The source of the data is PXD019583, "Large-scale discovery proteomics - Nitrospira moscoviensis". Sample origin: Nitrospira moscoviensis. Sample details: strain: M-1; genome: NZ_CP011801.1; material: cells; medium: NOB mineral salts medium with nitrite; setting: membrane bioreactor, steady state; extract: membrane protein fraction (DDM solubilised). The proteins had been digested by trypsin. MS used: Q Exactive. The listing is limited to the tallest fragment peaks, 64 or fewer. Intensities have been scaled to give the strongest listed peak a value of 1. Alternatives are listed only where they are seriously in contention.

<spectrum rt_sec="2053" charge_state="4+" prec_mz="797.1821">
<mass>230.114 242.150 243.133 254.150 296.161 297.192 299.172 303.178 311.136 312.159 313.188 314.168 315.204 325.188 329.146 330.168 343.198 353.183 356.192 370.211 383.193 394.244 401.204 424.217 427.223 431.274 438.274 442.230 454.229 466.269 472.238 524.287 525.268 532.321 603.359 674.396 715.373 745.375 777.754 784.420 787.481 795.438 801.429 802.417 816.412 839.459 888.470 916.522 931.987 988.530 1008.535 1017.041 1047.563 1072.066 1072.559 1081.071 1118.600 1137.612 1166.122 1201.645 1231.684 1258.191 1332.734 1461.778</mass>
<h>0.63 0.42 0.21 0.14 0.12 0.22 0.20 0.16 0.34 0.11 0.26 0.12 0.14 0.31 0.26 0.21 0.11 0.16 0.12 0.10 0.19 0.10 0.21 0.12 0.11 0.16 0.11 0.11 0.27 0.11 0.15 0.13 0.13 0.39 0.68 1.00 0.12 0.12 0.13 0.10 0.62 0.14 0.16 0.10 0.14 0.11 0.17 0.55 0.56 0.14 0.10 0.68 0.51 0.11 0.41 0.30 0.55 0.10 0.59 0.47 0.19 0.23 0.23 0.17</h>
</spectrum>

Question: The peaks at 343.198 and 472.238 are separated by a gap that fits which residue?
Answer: The residue matching the gap of 129.040 is glutamate (E), residue mass 129.043.

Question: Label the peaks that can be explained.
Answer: 303.18 = y2, 431.27 = y3, 532.32 = y4, 603.36 = y5, 674.40 = y6, 787.48 = y7, 394.24 = y7++, 916.52 = y8, 1047.56 = y9, 524.29 = y9++, 1118.60 = y10, 1231.68 = y11, 1332.73 = y12, 1461.78 = y13, 795.44 = y14++, 888.47 = y16++, 931.99 = y17++, 988.53 = y18++, 1017.04 = y19++, 1081.07 = y20++, 1137.61 = y21++, 1166.12 = y22++, 777.75 = y22+++, 1201.65 = y23++, 801.43 = y23+++, 1258.19 = y24++, 230.11 = b3, 343.20 = b4, 472.24 = b5, 784.42 = b8, 1072.07 = y20-H2O++, 1072.56 = y20-NH3++, 325.19 = b4-H2O, 454.23 = b5-H2O, 525.27 = b6-H2O, 1008.54 = b11-NH3, 315.20 = a4, 242.15 = int QL, 243.13 = int LE, 299.17 = int GLQ, 311.14 = int EAQ-H2O, 313.19 = int AQL, 329.15 = int EAQ, 330.17 = int SLE, 356.19 = int GLQG, 370.21 = int QLAG, 401.20 = int ASLE, 442.23 = int LEAQ

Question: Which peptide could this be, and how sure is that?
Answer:
- AASLEAQLAGLQGISGEKETLAMELAATKQR, high, 99%

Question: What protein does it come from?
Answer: Putative Outer membrane protein, OmpA/MotB family (NITMOv2_0198, A0A0K2G6R5), residues 210 to 240.

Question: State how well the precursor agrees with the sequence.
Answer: theoretical_mz=797.1763; error=+7.2 ppm.